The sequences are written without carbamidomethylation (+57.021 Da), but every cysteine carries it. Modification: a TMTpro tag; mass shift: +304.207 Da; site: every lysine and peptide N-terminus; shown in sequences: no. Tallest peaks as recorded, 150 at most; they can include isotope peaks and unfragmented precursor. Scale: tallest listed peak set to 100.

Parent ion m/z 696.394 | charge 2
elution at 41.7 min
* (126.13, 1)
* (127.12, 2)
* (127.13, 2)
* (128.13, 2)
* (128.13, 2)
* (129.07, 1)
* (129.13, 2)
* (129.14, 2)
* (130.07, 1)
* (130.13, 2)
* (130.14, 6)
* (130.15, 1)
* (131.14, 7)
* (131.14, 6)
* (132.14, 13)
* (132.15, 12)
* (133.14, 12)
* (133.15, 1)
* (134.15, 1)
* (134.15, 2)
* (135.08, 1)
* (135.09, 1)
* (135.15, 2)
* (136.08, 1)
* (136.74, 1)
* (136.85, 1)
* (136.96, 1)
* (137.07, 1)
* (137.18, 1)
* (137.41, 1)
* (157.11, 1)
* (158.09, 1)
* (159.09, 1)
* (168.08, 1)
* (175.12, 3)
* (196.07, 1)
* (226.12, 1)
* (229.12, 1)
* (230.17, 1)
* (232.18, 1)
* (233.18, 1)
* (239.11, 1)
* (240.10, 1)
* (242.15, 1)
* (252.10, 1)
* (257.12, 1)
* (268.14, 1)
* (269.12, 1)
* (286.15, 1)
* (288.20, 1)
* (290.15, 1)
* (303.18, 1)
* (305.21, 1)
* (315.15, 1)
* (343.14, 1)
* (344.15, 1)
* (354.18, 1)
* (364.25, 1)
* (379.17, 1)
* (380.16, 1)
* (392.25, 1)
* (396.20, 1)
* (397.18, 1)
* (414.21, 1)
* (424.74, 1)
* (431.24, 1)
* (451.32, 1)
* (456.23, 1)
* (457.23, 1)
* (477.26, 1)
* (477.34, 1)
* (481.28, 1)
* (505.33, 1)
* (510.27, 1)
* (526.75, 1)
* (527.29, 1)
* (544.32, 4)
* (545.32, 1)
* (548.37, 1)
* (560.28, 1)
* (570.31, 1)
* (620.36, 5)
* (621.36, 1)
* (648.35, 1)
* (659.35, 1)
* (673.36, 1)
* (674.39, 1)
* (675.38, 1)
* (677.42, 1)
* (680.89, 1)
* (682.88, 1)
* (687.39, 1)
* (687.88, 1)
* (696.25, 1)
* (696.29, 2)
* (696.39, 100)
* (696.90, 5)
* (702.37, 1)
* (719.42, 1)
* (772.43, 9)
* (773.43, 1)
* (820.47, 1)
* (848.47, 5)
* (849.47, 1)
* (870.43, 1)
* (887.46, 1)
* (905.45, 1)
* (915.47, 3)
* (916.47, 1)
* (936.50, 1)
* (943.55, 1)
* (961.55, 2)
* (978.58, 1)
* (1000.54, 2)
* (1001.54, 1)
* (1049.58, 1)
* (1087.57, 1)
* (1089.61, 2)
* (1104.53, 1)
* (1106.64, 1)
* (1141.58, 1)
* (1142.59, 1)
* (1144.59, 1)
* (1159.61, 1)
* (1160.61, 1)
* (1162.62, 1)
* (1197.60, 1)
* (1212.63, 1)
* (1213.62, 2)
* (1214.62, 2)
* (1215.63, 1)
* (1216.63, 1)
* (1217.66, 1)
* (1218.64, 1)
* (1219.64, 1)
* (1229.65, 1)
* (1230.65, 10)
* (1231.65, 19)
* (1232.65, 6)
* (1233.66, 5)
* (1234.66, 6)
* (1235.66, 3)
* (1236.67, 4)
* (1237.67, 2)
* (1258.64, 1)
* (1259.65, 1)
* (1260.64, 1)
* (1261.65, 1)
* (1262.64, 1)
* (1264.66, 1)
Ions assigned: 175.12 is y1 +R, 303.18 is y2 +Q, 431.24 is y3 +Q, 544.32 is y4 +L, 673.36 is y5 +E, 772.43 is y6 +V, 887.46 is y7 +D, 1000.54 is y8 +I, 392.25 is b1 +S, 505.33 is b2 +I, 620.36 is b3 +D, 719.42 is b4 +V, 848.47 is b5 +E, 961.55 is b6 +L, 1089.61 is b7 +Q, 1217.66 is b8 +Q, 157.11 is y1-H2O, 158.09 is y1-NH3, 286.15 is y2-NH3, 414.21 is y3-NH3, 527.29 is y4-NH3, 870.43 is y7-NH3, 943.55 is b6-H2O, 364.25 is a1, 477.34 is a2, 820.47 is a5, 687.39 is prec-H2O 2+, 687.88 is prec-NH3 2+, 696.39 is prec 2+, 344.15 is internal-DVE, 457.23 is internal-IDVE, 305.21 is cleaved tag, 126.13 is reporter, 127.12 is reporter, 127.13 is reporter, 128.13 is reporter, 128.13 is reporter, 129.13 is reporter, 129.14 is reporter, 130.13 is reporter, 130.14 is reporter, 130.15 is reporter, 131.14 is reporter, 131.14 is reporter, 132.14 is reporter, 132.15 is reporter, 133.14 is reporter, 133.15 is reporter, 134.15 is reporter, 134.15 is reporter, 135.15 is reporter, 545.32 is y4 iso1, 621.36 is b3 iso1, 696.90 is prec 2+ iso1, 773.43 is y6 iso1, 849.47 is b5 iso1, 1001.54 is y8 iso1
Candidate: SIDVELQQR (0.99)
Share of listed intensity explained: 70%
Backbone bonds with an ion: 8 of 8
From protein: AP-1 complex subunit gamma-1 (Ap1g1, P22892)
Residues: 554-562
Measured neutral mass: 1390.773 Da
Cleavage: one end was not made by the enzyme

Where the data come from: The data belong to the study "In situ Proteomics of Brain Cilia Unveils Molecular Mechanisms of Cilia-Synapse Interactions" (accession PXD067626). This one is from Mus musculus. Proximity biotinylation with an Arl13b-TurboID knock-in mouse was used to map the proteome of primary cilia in brain and compare it with kidney cilia. Streptavidin-enriched biotinylated proteins from TurboID and control tissues were quantified by multiplexed TMTpro proteomics after high-pH fractionation. Sample details: extract: streptavidin-enriched biotinylated proteins; fraction: fraction 3. Protease: trypsin. Frag. method: HCD.